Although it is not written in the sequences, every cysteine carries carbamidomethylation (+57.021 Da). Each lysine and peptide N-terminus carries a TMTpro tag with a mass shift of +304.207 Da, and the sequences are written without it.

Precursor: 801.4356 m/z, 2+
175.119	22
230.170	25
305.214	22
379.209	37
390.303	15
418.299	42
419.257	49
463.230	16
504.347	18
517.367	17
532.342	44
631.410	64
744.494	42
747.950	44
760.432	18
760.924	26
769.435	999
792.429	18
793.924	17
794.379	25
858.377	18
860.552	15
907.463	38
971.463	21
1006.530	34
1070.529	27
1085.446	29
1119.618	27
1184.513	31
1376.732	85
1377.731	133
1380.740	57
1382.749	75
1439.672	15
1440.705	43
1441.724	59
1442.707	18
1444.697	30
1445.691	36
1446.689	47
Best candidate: NIVLSGGSTM(+15.99)FR (confidence 0.90)
Chemical formula: C63[13C]7H117N17[15N]2O21S
Monoisotopic mass: 1600.8568 Da
Error: -0.1 ppm
Explained intensity: 61%
Source protein: Actin-related protein 3 (Actr3, Q99JY9)
Precursor neutral mass: 1600.857 Da
Assigned peaks:
y(1) 175.119
tag ion 305.214
b(1) 419.257
a(2) 504.347
b(2) 532.342
b(3) 631.410
b(4) 744.494
p-CH4SO^2+ 769.435
p-H2O^2+ 792.429
y(8)-CH4SO 794.379
y(8) 858.377
y(9)-CH4SO 907.463
y(9) 971.463
y(10)-CH4SO 1006.530
y(10) 1070.529
y(11)-CH4SO 1119.618

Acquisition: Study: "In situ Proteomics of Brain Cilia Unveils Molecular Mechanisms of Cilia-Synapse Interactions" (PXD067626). The biological source of the sample is Mus musculus. Cleavage enzyme: trypsin. Precursor fragmentation: HCD.